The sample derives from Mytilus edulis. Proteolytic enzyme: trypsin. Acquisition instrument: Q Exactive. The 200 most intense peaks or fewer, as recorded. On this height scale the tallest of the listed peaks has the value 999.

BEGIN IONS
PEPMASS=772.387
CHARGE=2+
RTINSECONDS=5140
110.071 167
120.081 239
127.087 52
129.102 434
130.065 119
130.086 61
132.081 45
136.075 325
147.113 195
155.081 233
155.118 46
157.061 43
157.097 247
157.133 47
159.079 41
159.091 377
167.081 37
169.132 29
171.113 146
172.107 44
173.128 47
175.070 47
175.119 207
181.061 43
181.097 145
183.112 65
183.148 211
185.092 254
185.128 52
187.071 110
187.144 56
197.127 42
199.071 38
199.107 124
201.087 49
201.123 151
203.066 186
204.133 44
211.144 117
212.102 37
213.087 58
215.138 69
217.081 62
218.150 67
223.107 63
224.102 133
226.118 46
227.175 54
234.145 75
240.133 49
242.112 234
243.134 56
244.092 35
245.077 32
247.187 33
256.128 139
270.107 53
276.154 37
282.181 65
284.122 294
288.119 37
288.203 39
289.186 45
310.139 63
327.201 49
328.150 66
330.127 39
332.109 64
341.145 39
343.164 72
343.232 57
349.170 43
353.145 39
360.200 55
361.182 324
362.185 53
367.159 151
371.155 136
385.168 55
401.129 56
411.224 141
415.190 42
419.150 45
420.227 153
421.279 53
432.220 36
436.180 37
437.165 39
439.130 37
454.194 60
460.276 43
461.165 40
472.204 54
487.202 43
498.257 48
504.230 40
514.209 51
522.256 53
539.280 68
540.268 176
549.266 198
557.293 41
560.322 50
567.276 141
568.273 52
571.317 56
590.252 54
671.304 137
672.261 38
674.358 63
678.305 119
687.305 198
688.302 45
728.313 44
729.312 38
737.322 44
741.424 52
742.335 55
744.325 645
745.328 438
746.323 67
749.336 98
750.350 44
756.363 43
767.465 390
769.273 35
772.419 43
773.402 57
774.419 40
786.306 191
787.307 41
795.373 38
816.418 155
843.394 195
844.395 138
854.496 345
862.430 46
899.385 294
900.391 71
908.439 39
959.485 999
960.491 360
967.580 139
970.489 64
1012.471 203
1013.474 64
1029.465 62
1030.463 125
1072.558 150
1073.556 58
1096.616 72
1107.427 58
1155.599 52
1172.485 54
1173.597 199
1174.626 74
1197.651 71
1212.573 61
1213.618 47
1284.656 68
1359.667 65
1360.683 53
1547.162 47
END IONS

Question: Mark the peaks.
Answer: {"147.113": "y1 +K", "218.150": "y2 +A", "289.186": "y3 +A", "420.227": "y4 +M", "549.266": "y5 +E", "678.305": "y6 +E", "749.336": "y7 +A", "862.430": "y8 +I", "959.485": "y9 +P", "1072.558": "y10 +L", "1173.597": "y11 +T", "1359.667": "y13 +GE", "185.092": "b2 +SP", "242.112": "b3 +G", "371.155": "b4 +E", "472.204": "b5 +T", "129.102": "y1-H2O", "130.086": "y1-NH3", "201.123": "y2-NH3", "1155.599": "y11-H2O", "1284.656": "y12-H2O", "167.081": "b2-H2O", "224.102": "b3-H2O", "353.145": "b4-H2O", "454.194": "b5-H2O", "567.276": "b6-H2O", "157.097": "a2", "270.107": "internal-GET-H2O", "282.181": "internal-PIA", "284.122": "internal-PGE", "288.119": "internal-GET", "330.127": "internal-AEE", "385.168": "internal-PGET", "411.224": "internal-PIAE", "461.165": "internal-AEEM", "498.257": "internal-PGETL", "540.268": "internal-PIAEE", "671.304": "internal-PIAEEM", "960.491": "y9 M+1", "1073.556": "y10 M+1"}

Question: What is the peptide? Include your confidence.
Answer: SPGETLPIAEEMAAK
Match confidence: very strong

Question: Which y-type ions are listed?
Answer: y1, y2, y3, y4, y5, y6, y7, y8, y9, y10, y11 and y13.

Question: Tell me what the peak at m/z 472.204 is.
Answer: The ion b5 gives the peak at m/z 472.204; it corresponds to the first 5 residues (SPGET), charge 1+.

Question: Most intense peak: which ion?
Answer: The peak at m/z 959.485 is y9: the last 9 residues (PIAEEMAAK), charge 1+.

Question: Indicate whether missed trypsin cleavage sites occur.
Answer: No.